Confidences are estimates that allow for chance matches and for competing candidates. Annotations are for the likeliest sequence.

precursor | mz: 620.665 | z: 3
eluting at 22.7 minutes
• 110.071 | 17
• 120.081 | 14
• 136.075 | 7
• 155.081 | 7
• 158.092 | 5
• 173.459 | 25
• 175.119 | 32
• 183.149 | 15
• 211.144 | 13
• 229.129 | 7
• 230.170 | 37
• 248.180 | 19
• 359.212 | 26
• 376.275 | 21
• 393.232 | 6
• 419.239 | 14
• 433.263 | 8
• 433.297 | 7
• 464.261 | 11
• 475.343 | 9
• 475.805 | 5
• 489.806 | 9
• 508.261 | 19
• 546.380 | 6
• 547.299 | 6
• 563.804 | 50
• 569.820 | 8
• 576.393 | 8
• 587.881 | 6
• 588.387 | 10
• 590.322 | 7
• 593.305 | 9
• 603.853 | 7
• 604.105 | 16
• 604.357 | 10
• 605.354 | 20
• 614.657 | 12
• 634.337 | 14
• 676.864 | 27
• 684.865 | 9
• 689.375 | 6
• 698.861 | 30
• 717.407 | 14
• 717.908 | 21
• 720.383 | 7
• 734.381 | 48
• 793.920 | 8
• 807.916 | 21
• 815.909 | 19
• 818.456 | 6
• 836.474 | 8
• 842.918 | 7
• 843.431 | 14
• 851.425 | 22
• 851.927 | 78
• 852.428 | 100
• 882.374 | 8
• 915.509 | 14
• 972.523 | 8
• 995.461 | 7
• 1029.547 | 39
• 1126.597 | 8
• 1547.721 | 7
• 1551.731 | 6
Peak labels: 175.119 -> y1 +R, 464.261 -> y4 +AFA, 593.305 -> y5 +E, 882.374 -> y7 +C(cam)E, 995.461 -> y8 +I, 676.864 -> y9^2+ +K(tmt), 393.232 -> b1 +(tmt)-Y, 508.261 -> b2 +D, 433.263 -> b3^2+ +K(tmt), 489.806 -> b4^2+ +I, 569.820 -> b5^2+ +C(cam), 634.337 -> b6^2+ +E, 698.861 -> b7^2+ +E, 734.381 -> b8^2+ +A, 807.916 -> b9^2+ +F, 843.431 -> b10^2+ +A, 158.092 -> y1-17, 229.129 -> y2-17, 614.657 -> parent-18^3+, 120.081 -> Imm-F, 136.075 -> Imm-Y, 230.170 -> intact tag
Best match: (tmt)-YDK(tmt)IC(cam)EEAFAR (0.99)
Modifications: a TMT 6/10/11-plex tag on the N-terminus, a TMT 6/10/11-plex tag on K3 and carbamidomethylation on C5 | Molecular formula: C77[13C]8H132N18[15N]2O24S | Monoisotopic mass: 1858.9653 Da | Share of listed intensity explained: 33% | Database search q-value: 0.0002 | Taxon: Homo sapiens | Observed mass: 1858.973 Da

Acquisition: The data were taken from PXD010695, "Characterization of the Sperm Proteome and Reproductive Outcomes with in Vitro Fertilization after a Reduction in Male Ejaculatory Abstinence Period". The sample derives from Homo sapiens. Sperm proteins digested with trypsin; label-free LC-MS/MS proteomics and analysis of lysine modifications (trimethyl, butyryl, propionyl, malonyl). Conditions of this sample: material: sperm from semen; clinical group: normal. The digest was prepared with trypsin. Fragmentation by HCD; spectra measured on Orbitrap Fusion.